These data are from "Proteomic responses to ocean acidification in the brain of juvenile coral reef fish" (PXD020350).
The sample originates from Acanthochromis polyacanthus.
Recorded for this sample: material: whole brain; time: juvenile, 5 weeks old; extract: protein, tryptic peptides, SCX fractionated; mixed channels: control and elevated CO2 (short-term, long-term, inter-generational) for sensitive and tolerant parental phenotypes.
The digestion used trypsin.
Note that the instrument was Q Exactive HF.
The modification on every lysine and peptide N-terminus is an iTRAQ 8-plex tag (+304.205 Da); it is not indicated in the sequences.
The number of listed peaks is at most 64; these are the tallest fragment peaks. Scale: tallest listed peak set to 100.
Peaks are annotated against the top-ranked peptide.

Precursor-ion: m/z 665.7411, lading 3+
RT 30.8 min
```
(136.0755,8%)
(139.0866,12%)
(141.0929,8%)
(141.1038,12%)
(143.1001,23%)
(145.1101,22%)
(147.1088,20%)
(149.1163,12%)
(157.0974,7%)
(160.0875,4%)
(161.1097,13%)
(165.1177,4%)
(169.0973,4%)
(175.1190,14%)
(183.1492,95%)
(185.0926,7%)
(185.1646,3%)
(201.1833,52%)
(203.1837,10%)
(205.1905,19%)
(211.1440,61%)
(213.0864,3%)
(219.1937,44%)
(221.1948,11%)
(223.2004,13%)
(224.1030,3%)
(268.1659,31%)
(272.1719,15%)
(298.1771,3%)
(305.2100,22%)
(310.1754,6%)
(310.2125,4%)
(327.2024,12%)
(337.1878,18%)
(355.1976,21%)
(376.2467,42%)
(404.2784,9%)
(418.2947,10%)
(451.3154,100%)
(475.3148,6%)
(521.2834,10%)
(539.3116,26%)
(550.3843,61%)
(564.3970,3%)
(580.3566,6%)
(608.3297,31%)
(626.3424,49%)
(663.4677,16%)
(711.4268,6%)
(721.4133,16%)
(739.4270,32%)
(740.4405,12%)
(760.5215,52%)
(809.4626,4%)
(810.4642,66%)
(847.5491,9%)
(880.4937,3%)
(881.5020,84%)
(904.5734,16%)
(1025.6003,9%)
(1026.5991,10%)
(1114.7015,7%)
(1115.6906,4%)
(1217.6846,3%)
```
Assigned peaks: 451.32 -> y1 +K, 550.38 -> y2 +V, 663.47 -> y3 +L, 760.52 -> y4 +P, 847.55 -> y5 +S, 904.57 -> y6 +G, 1114.70 -> y8 +PL, 376.25 -> b1 +A, 539.31 -> b2 +Y, 626.34 -> b3 +S, 739.43 -> b4 +I, 810.46 -> b5 +A, 881.50 -> b6 +A, 608.33 -> b3-H2O, 721.41 -> b4-H2O, 1217.68 -> b10-H2O, 711.43 -> a4, 157.10 -> internal-SP-CO, 169.10 -> internal-AP, 183.15 -> internal-PL-CO, 185.09 -> internal-SP, 211.14 -> internal-PL, 268.17 -> internal-PLG, 298.18 -> internal-SPL, 310.21 -> internal-PLV, 355.20 -> internal-PLGS, 136.08 -> immonium Y, 305.21 -> whole tag
Possible identities:
* AYSIAAPLGSPLVK	99%
Elemental formula: C79[13C]14H155N21[15N]2O24
Calculated mass: 1994.2026 Da
Error: -0.6 ppm
Matched intensity: 67%
Precursor neutral mass: 1994.201 Da
Stretches of unproven order: P7-L8